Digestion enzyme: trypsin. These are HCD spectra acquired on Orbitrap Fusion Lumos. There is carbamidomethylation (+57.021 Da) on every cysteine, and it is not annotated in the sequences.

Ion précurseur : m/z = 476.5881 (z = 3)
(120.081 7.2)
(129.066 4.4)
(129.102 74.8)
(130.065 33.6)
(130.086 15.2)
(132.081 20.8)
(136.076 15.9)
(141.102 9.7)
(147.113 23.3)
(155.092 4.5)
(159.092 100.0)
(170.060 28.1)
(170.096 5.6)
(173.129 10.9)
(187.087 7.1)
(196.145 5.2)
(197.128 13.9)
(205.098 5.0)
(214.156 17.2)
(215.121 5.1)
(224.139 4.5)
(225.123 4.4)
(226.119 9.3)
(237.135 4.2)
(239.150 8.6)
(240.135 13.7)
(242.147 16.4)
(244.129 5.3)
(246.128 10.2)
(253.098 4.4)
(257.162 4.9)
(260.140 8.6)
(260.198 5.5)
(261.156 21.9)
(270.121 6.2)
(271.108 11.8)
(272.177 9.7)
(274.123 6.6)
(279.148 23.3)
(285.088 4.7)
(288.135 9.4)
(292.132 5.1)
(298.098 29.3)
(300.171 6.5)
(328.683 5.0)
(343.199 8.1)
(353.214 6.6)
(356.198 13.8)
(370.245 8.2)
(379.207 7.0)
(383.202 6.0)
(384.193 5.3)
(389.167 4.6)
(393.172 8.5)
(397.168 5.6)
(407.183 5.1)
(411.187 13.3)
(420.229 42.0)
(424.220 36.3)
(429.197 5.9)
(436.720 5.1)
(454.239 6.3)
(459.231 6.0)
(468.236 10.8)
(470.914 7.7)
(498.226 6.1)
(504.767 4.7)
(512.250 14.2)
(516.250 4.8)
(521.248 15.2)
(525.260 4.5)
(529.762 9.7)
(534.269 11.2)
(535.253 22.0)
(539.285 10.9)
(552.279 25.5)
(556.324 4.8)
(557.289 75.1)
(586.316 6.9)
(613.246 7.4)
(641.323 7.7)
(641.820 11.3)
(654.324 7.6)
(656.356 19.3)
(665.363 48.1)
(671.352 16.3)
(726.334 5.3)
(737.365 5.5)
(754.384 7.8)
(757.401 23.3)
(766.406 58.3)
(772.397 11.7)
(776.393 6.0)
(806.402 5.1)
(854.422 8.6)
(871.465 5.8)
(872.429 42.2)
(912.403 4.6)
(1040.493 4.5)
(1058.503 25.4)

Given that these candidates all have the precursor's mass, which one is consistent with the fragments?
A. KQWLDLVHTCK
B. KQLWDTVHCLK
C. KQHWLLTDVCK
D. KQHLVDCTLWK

Result: B, KQLWDTVHCLK. Count the b and y ions that match: 9 for A, 21 for B, 4 for C and 3 for D.

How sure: 99%
Peak assignments: {"b2-H2O^2": 120.08, "y1-H2O": 129.10, "y1-NH3": 130.09, "y1": 147.11, "Imm-W": 159.09, "VH internal": 237.14, "b2-H2O": 239.15, "b2-NH3": 240.14, "CL-CO internal": 246.13, "b2": 257.16, "y2": 260.20, "LW-CO internal": 272.18, "CL internal": 274.12, "y4^2": 279.15, "HC internal": 298.10, "LW internal": 300.17, "y5^2": 328.68, "b3-NH3": 353.21, "b3": 370.25, "y6^2": 379.21, "VHC internal": 397.17, "y3": 420.23, "y7^2": 436.72, "p-NH3^3": 470.91, "b8^2": 504.77, "LWDT internal": 516.25, "y8-NH3^2": 521.25, "y8^2": 529.76, "b4": 556.32, "y4": 557.29, "b10^2": 641.32, "y10-NH3^2": 641.82, "b5-NH3": 654.32, "y5": 656.36, "b5": 671.35, "b6-H2O": 754.38, "y6": 757.40, "b6": 772.40, "y7-H2O": 854.42, "b7": 871.47, "y7": 872.43, "y8-H2O": 1040.49, "y8": 1058.50}
Further peaks fit a co-eluting peptide: WTIQYNK, 2+, precursor 476.75. Ions: y2 261.16, b2 288.14, y3 424.22, y4 552.28, y5 665.36, y6 766.41